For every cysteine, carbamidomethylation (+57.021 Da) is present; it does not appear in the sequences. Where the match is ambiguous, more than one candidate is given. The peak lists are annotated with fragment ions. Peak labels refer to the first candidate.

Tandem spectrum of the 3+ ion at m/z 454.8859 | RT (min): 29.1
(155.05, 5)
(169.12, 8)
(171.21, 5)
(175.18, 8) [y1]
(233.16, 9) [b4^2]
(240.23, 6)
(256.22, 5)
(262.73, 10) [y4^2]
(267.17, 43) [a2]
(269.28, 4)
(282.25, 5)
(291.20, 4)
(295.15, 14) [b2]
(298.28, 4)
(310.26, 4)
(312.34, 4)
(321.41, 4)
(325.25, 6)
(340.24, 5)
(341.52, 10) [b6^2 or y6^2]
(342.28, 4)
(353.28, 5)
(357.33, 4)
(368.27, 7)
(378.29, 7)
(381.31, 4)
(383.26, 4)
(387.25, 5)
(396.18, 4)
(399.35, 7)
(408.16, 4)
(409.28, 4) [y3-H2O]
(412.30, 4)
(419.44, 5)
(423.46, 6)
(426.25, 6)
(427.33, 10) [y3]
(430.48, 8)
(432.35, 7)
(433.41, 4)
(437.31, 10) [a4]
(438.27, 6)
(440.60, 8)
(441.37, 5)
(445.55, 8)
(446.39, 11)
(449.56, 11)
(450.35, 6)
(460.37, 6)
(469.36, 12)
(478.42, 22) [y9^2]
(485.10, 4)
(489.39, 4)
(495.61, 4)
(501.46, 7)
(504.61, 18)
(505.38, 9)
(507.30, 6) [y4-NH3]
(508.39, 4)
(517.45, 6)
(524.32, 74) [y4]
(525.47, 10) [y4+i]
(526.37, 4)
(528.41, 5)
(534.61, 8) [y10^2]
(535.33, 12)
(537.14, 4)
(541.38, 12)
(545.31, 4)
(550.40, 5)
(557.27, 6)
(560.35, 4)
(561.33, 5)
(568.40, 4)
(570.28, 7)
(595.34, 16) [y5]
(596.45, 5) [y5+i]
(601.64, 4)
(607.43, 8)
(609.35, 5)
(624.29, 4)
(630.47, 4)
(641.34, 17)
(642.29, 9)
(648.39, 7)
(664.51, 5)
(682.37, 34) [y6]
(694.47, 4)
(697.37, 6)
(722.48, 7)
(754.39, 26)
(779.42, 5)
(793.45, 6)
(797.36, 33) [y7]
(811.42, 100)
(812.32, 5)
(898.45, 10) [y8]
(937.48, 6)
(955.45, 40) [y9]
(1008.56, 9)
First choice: FFLGTDSAPHDR
Probability correct: 99%
Elemental formula: C61H87N17O19 | Theoretical neutral mass: 1361.6364 Da | Matched intensity: 38% | Cleavages seen: 9 of 11 | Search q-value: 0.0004 | Neutral mass: 1361.636 Da | Residues whose order the peaks leave open: H10-D11

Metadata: Proteins were subjected to digestion with trypsin. Mass spectrometer: Orbitrap Fusion Lumos. Expect fragment mass errors of up to 0.5 m/z.